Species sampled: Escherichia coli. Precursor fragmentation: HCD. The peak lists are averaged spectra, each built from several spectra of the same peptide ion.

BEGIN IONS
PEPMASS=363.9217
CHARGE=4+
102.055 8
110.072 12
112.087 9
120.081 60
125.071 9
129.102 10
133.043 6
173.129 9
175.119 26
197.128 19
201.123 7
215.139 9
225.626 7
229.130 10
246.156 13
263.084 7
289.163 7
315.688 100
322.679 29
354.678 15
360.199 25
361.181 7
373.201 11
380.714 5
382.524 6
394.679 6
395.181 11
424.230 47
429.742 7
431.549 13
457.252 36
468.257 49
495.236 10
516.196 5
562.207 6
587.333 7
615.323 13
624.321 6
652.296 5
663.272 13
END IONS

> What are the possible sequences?
  C[Carbamidomethyl]FRDEDLRADR - 99%

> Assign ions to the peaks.
315.688 y5++ | 120.081 imm. F | 175.119 y1 | 431.549 y10+++ | 373.201 y6++ | 495.236 y8++ | 112.087 imm. R-NH3 | 102.055 imm. E | 361.181 y3 | 382.524 y9+++ | 133.043 a1 | 562.207 b4-NH3 | 516.196 internal RDED

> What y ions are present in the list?
y1, y3, y5, y6, y8, y9 and y10.

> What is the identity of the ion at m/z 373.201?
Identity of m/z 373.201: y6++ - the last 6 residues (DLRADR), charge 2+.